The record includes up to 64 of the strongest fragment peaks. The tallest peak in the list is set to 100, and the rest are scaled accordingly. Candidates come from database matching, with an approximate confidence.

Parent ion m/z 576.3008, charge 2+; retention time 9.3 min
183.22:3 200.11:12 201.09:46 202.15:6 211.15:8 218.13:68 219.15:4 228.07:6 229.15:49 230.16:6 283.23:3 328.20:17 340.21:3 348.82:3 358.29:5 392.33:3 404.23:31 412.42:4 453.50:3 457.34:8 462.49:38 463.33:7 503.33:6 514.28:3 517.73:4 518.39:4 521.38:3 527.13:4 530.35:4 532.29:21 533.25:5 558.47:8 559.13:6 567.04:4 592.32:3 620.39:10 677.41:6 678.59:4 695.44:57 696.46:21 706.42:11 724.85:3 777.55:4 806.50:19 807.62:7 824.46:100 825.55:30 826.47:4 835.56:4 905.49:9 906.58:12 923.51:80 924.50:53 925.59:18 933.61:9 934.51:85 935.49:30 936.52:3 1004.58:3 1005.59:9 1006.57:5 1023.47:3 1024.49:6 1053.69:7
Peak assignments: 218.13 = y2 | 404.23 = y4 | 532.29 = y5 | 695.44 = y6 | 824.46 = y7 | 923.51 = y8 | 462.49 = y8^2 | 229.15 = b2 | 328.20 = b3 | 457.34 = b4 | 620.39 = b5 | 934.51 = b8 | 1005.59 = b9 | 200.11 = y2-18 | 514.28 = y5-18 | 677.41 = y6-18 | 806.50 = y7-18 | 905.49 = y8-18 | 211.15 = b2-18 | 201.09 = a2 | 592.32 = a5 | 906.58 = y8-17 or a8 | 533.25 = y5+i | 696.46 = y6+i | 807.62 = y7-18+i | 825.55 = y7+i | 924.50 = y8+i | 935.49 = b8+i | 1006.57 = b9+i
Candidates, best first:
  VQ(+0.98)VEYKGEAK (firm, 98%)
Molecular formula: C51H82N12O18
Theoretical neutral mass: 1150.5870 Da
Error: +0.0 ppm
Explained intensity: 83%
Bond coverage: 7 of 9
Measured neutral mass: 1150.587 Da
Order taken from the database: V1-Q2, G7-E8

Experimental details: Peptides were produced with trypsin as the protease. Acquired on LTQ Orbitrap Elite. MS2 resolution: low (0.5 m/z tolerance).